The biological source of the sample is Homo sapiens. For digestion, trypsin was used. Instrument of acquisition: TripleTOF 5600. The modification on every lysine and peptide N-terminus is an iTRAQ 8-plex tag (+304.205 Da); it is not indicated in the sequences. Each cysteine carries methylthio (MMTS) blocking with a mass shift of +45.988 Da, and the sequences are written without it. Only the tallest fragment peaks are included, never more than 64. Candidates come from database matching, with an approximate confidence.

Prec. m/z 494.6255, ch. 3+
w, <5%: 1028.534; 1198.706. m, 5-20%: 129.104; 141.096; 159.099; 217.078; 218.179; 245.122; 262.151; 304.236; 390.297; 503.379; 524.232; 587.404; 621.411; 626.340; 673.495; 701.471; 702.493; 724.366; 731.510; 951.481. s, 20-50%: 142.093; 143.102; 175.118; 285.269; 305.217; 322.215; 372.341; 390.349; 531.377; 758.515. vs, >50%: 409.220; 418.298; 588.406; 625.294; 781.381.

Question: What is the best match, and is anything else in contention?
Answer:
  LLGLGVTDFSR, 99%

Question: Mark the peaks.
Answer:
175.118 y1
245.122 y2-17
262.151 y2
390.297 a1
409.220 y3
418.298 b1
503.379 a2
531.377 b2
588.406 b3
625.294 y5
724.366 y6
758.515 b5
781.381 y7
951.481 y9

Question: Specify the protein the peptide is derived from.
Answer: Myosin-14 (MYH14, Q7Z406), residues 403 to 413.

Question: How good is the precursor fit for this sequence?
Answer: Computed m/z 494.6258, giving -0.6 ppm error.